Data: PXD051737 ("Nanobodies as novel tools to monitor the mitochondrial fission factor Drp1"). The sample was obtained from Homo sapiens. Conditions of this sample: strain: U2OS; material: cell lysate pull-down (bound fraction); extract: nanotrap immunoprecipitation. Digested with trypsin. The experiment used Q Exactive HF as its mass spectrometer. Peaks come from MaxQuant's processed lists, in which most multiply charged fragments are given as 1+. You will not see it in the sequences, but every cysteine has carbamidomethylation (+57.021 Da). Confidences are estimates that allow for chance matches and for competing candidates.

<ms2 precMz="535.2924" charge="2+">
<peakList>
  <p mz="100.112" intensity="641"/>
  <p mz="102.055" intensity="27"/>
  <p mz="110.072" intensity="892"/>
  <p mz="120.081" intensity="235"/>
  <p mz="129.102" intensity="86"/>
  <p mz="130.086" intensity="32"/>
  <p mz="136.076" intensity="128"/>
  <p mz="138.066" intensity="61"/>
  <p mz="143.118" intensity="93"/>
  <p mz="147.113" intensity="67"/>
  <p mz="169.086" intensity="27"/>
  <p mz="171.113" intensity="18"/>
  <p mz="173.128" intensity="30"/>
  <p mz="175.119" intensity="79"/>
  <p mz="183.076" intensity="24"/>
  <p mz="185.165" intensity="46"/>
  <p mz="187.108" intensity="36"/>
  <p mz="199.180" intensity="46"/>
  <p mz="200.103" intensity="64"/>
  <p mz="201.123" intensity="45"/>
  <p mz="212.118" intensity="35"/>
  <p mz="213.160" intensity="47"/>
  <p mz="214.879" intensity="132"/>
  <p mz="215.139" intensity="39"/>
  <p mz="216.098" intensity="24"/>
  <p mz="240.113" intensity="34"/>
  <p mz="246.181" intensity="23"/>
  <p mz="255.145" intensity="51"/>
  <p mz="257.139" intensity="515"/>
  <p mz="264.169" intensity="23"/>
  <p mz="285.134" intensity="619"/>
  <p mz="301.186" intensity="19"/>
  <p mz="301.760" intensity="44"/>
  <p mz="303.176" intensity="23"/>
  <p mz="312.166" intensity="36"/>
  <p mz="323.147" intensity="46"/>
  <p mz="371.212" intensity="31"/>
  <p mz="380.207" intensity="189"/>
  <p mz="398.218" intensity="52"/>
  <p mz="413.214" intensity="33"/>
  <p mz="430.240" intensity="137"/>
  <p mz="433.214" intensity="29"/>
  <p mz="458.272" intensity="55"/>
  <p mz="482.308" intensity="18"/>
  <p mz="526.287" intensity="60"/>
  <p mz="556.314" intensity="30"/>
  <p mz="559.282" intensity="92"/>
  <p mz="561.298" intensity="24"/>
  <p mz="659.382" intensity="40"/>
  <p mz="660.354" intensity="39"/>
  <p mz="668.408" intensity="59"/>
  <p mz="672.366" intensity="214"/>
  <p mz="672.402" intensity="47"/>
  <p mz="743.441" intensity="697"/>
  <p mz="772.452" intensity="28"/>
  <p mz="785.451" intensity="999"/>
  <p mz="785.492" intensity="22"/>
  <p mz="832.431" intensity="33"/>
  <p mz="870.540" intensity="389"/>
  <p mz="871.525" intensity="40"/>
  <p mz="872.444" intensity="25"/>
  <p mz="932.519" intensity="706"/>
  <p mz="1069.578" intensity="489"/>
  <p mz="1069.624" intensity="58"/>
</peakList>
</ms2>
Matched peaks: 102.055: immonium E; 110.072: immonium H; 120.081: immonium F; 175.119: y1; 255.145: y2-NH3; 257.139: a2; 285.134: b2; 312.166: y3-NH3; 380.207: b3-H2O; 398.218: b3; 413.214: y4-NH3; 430.240: y4; 526.287: parent-H2O²⁺; 559.282: y5; 672.366: y6; 785.451: y7; 932.519: y8; 1069.578: parent
Best match: HFLIETGPR (99%)
Mods: none
Elemental formula: C49H76N14O13
Theoretical neutral mass: 1068.5716 Da
Precursor mass error: -1.3 ppm
Matched intensity: 60%
Backbone bonds with an ion: 6 of 8
Protein: Tensin-1 (TNS1, Q9HBL0)
Protein positions: 1630-1638
Taxon: Homo sapiens
Precursor neutral mass: 1068.570 Da
Residues the ladder does not order: T6-P8